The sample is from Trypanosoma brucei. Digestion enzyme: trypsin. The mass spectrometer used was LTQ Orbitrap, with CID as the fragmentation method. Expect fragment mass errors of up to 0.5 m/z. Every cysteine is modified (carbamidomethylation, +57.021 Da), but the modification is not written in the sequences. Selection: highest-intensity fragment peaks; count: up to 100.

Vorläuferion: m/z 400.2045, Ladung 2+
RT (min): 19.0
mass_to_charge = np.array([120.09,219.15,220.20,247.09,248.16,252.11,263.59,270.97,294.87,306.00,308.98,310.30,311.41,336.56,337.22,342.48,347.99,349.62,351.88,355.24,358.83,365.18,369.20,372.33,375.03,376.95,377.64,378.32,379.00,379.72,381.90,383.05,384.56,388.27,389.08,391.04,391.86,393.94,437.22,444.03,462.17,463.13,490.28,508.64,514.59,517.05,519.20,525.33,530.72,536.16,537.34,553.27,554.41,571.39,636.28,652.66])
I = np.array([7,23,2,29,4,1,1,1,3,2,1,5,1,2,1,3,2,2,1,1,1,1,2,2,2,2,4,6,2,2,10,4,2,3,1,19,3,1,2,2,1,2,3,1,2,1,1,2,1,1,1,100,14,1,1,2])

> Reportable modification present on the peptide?
No modification to report.

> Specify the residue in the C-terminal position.
K, that is, lysine.

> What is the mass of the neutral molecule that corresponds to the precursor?
A neutral mass of 798.394 Da follows from (m/z − 1.00728) × 2.

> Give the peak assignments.
  310.30 y(2) +YK
  553.27 y(5) +GGE
  247.09 b(2) +FV
  490.28 b(5) +GGE
  219.15 a(2)
  391.04 parent-H2O++
  554.41 y(5) isotope

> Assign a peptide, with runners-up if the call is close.
FVGGEYK [90%]

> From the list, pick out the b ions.
b2 and b5.

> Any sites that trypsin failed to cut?
No site was missed.

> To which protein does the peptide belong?
Mitochondrial processing peptidase, beta subunit, putative (Tb05.28F8.230, Q57W51), residues 257 to 263.